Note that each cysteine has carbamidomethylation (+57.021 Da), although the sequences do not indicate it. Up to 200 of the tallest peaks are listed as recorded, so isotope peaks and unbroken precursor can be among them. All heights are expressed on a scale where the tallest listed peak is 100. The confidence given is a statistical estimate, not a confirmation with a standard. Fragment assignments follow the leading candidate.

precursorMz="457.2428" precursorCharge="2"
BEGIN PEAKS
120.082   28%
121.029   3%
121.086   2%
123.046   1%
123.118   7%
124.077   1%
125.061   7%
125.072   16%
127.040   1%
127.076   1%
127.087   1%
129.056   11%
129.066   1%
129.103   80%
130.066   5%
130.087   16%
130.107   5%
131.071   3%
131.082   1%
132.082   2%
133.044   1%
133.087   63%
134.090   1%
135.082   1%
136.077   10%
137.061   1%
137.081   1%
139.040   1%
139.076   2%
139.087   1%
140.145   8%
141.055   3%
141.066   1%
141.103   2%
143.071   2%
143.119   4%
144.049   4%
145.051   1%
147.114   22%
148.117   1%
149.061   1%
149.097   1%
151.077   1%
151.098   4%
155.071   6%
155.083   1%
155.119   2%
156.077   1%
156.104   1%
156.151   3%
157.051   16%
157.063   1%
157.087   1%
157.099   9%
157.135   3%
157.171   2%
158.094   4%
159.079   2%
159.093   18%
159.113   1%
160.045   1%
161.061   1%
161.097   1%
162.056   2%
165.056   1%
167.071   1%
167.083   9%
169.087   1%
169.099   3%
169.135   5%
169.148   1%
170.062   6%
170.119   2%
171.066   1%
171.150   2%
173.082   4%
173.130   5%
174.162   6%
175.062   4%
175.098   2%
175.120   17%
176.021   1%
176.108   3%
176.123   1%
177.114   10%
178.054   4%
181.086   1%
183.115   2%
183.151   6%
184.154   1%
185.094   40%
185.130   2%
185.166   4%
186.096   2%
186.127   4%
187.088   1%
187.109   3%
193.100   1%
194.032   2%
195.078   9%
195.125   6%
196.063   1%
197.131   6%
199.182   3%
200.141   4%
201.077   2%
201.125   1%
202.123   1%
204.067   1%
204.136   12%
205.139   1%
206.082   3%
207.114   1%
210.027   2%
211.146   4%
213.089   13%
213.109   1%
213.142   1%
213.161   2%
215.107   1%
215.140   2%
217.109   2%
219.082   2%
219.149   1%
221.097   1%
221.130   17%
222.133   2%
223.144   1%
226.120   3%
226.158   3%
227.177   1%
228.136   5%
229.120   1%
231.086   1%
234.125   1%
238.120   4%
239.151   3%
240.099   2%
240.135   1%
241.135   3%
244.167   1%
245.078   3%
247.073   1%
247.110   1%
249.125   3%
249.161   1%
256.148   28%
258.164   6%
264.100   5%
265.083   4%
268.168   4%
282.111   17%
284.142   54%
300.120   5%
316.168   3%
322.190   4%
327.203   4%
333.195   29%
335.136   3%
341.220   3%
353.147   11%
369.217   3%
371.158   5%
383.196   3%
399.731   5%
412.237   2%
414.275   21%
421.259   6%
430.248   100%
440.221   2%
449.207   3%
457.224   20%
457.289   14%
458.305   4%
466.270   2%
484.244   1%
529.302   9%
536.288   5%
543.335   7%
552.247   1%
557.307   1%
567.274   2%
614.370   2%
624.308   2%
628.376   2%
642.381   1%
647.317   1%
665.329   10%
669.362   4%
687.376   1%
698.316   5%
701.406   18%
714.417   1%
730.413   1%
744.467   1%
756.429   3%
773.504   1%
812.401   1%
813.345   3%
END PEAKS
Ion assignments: no assignments
Putative peptide: no peptide assigned
Neutral mass: 912.471 Da

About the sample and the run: Species of origin: Homo sapiens. Sample conditions: strain: Jurkat clone E6-1; material: cells; medium: RPMI-1640 with 10% FBS. The digestion used trypsin. Instrument = Q Exactive. Peaks come from MaxQuant's processed lists, in which most multiply charged fragments are given as 1+.